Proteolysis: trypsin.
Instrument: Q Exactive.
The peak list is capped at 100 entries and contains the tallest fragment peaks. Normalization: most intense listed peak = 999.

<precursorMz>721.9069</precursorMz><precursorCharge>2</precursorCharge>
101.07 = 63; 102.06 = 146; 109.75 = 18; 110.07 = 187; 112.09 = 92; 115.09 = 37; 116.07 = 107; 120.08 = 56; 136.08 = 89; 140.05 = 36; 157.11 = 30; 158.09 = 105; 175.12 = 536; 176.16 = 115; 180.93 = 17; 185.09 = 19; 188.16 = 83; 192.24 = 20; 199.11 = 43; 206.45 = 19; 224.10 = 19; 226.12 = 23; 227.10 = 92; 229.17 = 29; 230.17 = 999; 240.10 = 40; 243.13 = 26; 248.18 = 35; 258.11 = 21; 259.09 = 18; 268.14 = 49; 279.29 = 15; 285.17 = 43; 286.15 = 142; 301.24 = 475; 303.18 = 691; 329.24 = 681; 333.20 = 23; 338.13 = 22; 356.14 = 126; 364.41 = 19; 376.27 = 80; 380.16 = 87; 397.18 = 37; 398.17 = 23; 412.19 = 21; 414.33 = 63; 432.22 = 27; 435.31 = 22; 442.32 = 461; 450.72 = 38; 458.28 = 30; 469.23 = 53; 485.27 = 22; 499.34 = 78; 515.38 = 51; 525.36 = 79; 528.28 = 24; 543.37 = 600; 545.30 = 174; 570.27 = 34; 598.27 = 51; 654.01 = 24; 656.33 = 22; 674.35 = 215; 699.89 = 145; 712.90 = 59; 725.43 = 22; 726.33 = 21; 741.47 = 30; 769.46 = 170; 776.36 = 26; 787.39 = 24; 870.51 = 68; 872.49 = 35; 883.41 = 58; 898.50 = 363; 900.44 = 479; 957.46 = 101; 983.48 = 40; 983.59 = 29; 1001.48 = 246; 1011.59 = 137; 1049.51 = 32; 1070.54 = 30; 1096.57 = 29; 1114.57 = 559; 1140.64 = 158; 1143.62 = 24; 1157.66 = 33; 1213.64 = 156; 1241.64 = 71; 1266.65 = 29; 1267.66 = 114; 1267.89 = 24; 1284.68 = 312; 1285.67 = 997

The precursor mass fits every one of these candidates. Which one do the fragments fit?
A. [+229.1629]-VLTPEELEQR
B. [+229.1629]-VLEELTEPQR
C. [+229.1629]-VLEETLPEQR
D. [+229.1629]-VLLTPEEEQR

The peptide is [+229.1629]-VLTPEELEQR (A). Matched b and y ions per candidate: 16 for A, 7 for B, 9 for C and 9 for D.

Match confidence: 99%
Marked peaks: imm Q 101.07; imm E 102.06; imm R-NH3 112.09; y(1)-H2O 157.11; y(1)-NH3 158.09; y(1) 175.12; internal-TP 199.11; internal-PE 227.10; cleaved tag 230.17; internal-EQ-H2O 240.10; internal-EL 243.13; internal-EQ 258.11; internal-EE 259.09; y(2)-H2O 285.17; y(2)-NH3 286.15; a(1) 301.24; y(2) 303.18; b(1) 329.24; internal-PEE-H2O 338.13; internal-PEE 356.14; a(2) 414.33; y(3) 432.22; b(2) 442.32; y(7)++ 450.72; internal-PEEL 469.23; a(3) 515.38; b(3)-H2O 525.36; y(4)-NH3 528.28; b(3) 543.37; y(4) 545.30; internal-PEELE 598.27; y(5)-H2O 656.33; y(5) 674.35; precursor-H2O++ 712.90; internal-PEELEQ 726.33; a(5) 741.47; b(5) 769.46; a(6) 870.51; y(7)-NH3 883.41; b(6) 898.50; y(7) 900.44; y(8)-H2O 983.48; a(7) 983.59; y(8) 1001.48; b(7) 1011.59; y(9)-H2O 1096.57; y(9) 1114.57; b(8) 1140.64